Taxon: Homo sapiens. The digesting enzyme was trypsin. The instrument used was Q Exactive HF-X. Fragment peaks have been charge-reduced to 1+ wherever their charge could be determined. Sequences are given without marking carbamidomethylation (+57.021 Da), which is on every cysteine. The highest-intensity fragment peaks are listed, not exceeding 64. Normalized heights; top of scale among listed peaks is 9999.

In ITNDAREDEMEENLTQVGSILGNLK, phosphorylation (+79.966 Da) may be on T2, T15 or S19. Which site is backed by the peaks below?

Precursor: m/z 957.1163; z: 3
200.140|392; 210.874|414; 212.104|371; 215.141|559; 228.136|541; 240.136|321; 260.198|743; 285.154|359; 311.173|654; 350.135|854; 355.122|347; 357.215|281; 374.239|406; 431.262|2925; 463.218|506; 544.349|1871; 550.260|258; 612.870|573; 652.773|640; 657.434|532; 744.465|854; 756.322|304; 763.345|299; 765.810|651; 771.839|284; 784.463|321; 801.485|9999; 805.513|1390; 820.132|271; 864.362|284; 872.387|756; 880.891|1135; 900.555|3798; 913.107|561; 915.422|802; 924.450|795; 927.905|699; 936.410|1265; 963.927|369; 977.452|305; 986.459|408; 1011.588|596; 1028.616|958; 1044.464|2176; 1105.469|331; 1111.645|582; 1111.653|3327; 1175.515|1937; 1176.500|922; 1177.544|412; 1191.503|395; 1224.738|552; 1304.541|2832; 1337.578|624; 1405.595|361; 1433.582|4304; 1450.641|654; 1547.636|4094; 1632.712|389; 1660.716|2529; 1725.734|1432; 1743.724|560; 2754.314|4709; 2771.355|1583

The site that agrees with y8 at 801.485, y9 at 900.555 and y10 at 1028.616 is T15 and not S19. The fragment evidence, b11 at 1304.541, b12 at 1433.582 and b13 at 1547.636, agrees with T15 but not with T2. T15 is the modified position, so the peptide reads ITNDAREDEMEENLT(ph)QVGSILGNLK.

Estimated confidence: 99%
Annotation:
* 200.140 = int. NL-CO
* 215.141 = b2
* 228.136 = int. NL
* 260.198 = y2
* 285.154 = int. QVG
* 311.173 = b3-H2O
* 357.215 = y3-NH3
* 374.239 = y3
* 431.262 = y4
* 544.349 = y5
* 612.870 = y12-H3PO4++
* 652.773 = b11++
* 657.434 = y6
* 744.465 = y7
* 765.810 = b13-NH3++
* 784.463 = y8-NH3
* 801.485 = y8
* 872.387 = b15-H3PO4++
* 900.555 = y9
* 915.422 = b8
* 924.450 = parent-H3PO4+++
* 936.410 = b16-H3PO4++
* 1011.588 = y10-NH3
* 1028.616 = y10
* 1044.464 = b9
* 1111.645 = y11-H3PO4
* 1175.515 = b10
* 1224.738 = y12-H3PO4
* 1304.541 = b11
* 1405.595 = a12
* 1433.582 = b12
* 1547.636 = b13
* 1660.716 = b14